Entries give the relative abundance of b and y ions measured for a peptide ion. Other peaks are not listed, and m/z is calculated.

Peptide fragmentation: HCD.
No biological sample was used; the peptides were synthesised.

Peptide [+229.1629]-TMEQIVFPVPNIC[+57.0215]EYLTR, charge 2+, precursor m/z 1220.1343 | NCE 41
175.119	17	y1
276.167	4	y2
331.218	31	b1
389.251	3	y3
462.258	22	b2
552.314	17	y4
591.301	56	b3
681.357	5	y5
719.360	100	b4
832.444	45	b5
841.387	4	y6
931.512	25	b6
954.471	3	y7
1068.514	3	y8
1078.580	11	b7
1165.567	13	y9
1361.688	13	y11
1508.757	5	y12
1607.825	3	y13

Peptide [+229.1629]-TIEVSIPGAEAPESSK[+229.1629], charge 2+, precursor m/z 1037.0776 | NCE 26
331.218	4	b1
376.276	4	y1
444.302	8	b2
463.308	3	y2
550.340	7	y3
573.345	16	b3
601.317	1	y10^2
672.413	21	b4
759.445	24	b5
776.435	19	y5
847.472	12	y6
872.529	82	b6
969.582	2	b7
976.515	4	y7
1047.552	2	y8
1097.640	3	b9
1104.573	4	y9
1201.626	100	y10
1226.683	6	b10
1297.720	6	b11
1314.710	5	y11
1401.742	10	y12
1500.811	4	y13
1523.815	2	b13
1629.853	2	y14
1742.937	2	y15

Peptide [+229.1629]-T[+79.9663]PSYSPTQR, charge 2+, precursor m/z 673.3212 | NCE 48
175.119	100	y1
303.178	18	y2
404.225	4	y3
411.184	20	b1
501.278	41	y4
588.310	26	y5
751.373	16	y6
838.405	29	y7
935.458	38	y8